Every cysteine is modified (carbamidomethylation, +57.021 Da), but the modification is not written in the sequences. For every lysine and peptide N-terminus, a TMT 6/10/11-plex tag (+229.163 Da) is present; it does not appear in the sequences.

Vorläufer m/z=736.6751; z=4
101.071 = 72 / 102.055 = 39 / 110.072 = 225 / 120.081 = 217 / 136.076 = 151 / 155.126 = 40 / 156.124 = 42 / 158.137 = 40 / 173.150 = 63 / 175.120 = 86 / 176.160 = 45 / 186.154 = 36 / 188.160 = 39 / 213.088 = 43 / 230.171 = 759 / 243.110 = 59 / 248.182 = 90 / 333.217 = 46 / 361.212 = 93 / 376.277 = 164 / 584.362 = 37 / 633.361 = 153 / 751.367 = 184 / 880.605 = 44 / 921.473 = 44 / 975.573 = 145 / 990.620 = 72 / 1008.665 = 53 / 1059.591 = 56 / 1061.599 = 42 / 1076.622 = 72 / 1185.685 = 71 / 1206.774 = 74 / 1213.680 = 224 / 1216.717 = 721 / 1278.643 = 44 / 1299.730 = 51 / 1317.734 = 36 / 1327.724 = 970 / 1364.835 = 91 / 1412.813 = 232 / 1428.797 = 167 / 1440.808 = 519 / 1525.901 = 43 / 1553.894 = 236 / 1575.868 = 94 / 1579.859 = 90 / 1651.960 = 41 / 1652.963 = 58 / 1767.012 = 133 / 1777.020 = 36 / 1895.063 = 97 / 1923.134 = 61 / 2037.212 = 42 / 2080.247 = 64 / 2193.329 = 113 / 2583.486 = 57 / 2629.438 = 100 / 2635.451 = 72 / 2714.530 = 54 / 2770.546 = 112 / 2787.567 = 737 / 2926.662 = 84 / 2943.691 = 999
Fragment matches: 101.071 Imm-Q | 102.055 Imm-E | 120.081 Imm-F | 230.171 tag ion | 333.217 a1 | 361.212 b1 | 376.277 y1 | 751.367 b4 | 880.605 y3 | 921.473 b6 | 1008.665 y4 | 1364.835 y7 | 1579.859 b10 | 2080.247 y12 | 2193.329 y13 | 2583.486 y16 | 2943.691 parent
Proposed sequence: MFQDIGVSKDLNEQFKK
Match confidence: fairly high, 90%
Theoretical neutral mass: 2942.6711 Da
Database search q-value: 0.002
From protein: Cullin-1 (CUL1, Q13616)
Location: 507-523
Taxon: Homo sapiens

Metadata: The sample is from Homo sapiens. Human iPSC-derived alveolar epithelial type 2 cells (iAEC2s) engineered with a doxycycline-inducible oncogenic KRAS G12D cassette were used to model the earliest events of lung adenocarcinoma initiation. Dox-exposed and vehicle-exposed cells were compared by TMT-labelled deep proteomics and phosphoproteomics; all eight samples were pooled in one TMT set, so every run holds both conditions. Recorded for this sample: strain: iPSC line with NKX2-1 GFP and SFTPC tdTomato reporters; material: iPSC-derived alveolar epithelial type 2 cells; genotype: doxycycline-inducible KRAS G12D in AAVS1; extract: whole proteome; tmt mix: doxycycline vs vehicle. The protein sample was treated with trypsin for digestion. Mass spectrometer used: Q Exactive HF-X. The software merged each recognised isotope cluster into one peak at charge 1.